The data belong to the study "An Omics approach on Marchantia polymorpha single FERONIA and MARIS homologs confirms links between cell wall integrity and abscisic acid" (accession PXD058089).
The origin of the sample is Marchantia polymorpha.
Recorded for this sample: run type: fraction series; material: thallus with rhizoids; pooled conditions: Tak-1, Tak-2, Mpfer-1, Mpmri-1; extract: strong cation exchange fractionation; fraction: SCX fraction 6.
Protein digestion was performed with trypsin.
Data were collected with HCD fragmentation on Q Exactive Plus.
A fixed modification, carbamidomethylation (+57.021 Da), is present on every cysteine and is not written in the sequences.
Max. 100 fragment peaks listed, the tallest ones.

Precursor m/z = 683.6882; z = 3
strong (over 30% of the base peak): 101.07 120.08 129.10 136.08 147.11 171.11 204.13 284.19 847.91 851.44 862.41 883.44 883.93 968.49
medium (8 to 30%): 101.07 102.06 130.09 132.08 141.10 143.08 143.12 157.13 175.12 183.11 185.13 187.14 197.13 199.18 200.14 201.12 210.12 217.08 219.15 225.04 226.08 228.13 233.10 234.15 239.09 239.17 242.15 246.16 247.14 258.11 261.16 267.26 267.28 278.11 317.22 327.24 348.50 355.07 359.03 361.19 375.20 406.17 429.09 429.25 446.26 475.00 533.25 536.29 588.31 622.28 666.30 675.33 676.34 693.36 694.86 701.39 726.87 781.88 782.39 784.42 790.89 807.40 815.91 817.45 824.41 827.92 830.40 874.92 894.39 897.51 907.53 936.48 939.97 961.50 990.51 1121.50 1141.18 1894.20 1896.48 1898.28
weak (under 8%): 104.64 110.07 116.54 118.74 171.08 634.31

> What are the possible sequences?
LGIANQTTM[Oxidation]LKGETEEIGK
Confidence: very high
Runners-up: none close

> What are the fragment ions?
imm Q 101.07 | imm E 102.06 | y1-H2O 129.10 | y1-NH3 130.09 | a2 143.12 | y1 147.11 | b2 171.11 | y2 204.13 | int(GIA) 242.15 | b3 284.19 | y3 317.22 | y4 446.26 | y6 676.34 | y13++ 726.87 | y14-H2O++ 781.88 | y14-NH3++ 782.39 | y14++ 790.89 | y15-CH4SO++ 815.91 | y15++ 847.91 | y16-CH4SO++ 851.44 | y8 862.41 | y16-NH3++ 874.92 | y16++ 883.44 | y17++ 939.97 | y18++ 968.49 | y9 990.51

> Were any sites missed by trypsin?
1, after K11.